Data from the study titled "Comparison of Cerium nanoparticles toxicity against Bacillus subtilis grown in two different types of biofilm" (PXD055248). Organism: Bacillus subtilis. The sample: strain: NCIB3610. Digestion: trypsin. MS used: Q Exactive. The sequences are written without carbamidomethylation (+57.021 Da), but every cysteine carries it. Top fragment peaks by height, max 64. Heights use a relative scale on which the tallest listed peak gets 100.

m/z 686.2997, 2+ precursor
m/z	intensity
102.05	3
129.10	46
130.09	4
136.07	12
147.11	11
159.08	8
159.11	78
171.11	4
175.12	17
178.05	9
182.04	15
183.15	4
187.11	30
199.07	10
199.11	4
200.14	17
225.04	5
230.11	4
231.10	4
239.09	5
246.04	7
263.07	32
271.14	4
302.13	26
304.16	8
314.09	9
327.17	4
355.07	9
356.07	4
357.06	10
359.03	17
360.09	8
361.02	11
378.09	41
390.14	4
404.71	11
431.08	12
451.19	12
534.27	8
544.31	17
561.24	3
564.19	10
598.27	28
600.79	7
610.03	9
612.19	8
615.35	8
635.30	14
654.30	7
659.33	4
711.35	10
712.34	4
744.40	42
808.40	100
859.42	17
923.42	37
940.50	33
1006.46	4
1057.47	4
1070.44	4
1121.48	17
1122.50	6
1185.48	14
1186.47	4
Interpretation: SVDM(ox)DPIFM(ox)ER (confidence 99%)
Mods: oxidation on M4 and oxidation on M9
Molecular formula: C57H90N14O21S2
Explained intensity: 57%
Backbone bonds with an ion: 9 of 10
From protein: Glutamate-1-semialdehyde 2,1-aminomutase (hemL, P30949)
Observed mass: 1370.585 Da
Order not shown by the fragments: S1-V2
Annotation: 102.05 (E immonium), 159.11 (a2), 175.12 (y1), 187.11 (b2), 263.07 (internal DM(ox)), 302.13 (b3), 304.16 (y2), 378.09 (internal DM(ox)D), 404.71 (y6 2+), 451.19 (y3), 534.27 (y4-CH4SO), 564.19 (b5), 598.27 (y4), 711.35 (y5), 744.40 (y6-CH4SO), 808.40 (y6), 859.42 (y7-CH4SO), 923.42 (y7), 1006.46 (y8-CH4SO), 1070.44 (y8), 1185.48 (y9)